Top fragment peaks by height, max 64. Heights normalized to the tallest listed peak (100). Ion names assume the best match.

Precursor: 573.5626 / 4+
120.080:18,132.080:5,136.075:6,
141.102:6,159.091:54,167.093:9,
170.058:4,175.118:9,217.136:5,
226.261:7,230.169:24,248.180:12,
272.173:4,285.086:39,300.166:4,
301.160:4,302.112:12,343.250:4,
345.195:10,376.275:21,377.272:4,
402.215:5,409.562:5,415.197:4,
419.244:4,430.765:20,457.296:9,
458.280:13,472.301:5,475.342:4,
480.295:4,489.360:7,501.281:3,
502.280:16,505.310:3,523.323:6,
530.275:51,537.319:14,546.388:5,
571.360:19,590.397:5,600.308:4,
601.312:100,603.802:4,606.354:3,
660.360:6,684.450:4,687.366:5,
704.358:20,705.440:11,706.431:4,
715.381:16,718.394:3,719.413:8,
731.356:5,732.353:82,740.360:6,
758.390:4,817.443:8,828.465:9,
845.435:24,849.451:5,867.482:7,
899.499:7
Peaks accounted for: 175.118 -> y1; 603.802 -> y8(2+); 660.360 -> y9(2+); 740.360 -> y10(2+); 345.195 -> b1; 458.280 -> b2; 571.360 -> b3; 684.450 -> b4; 731.356 -> y10-H2O(2+); 828.465 -> b10-NH3(2+); 230.169 -> cleaved tag
What it could be:
1. (+229.16)-DLILQC(+57.02)LDDK(+229.16)DESIR | 90%
Modified residues: a TMT 6/10/11-plex tag on the N-terminus, carbamidomethylation on C6 and a TMT 6/10/11-plex tag on K10; Molecular formula: C92[13C]8H169N23[15N]2O33S; Share of listed intensity explained: 13%; Cleavages seen: 8 of 14; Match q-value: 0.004; Source protein: AP-3 complex subunit delta-1 (AP3D1, O14617); Protein positions: 343-357; Precursor neutral mass: 2290.221 Da; Order not shown by the fragments: D8-I14

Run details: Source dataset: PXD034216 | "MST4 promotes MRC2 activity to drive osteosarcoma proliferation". The specimen is from Homo sapiens. The study examines how the kinase MST4 drives osteosarcoma cell proliferation. SaOS-2 osteosarcoma cells overexpressing MST4 were compared with empty-vector control cells (three dish replicates each) by TMT-labelled quantitative proteomics, with follow-up PRM validation and siRNA knockdown of candidate proteins. Recorded for this sample: strain: SaOS-2; material: osteosarcoma cells; tmt mix: MST4 overexpression and empty vector control, three replicates each. Protein digestion was performed with trypsin. Instrument: Orbitrap Fusion, HCD.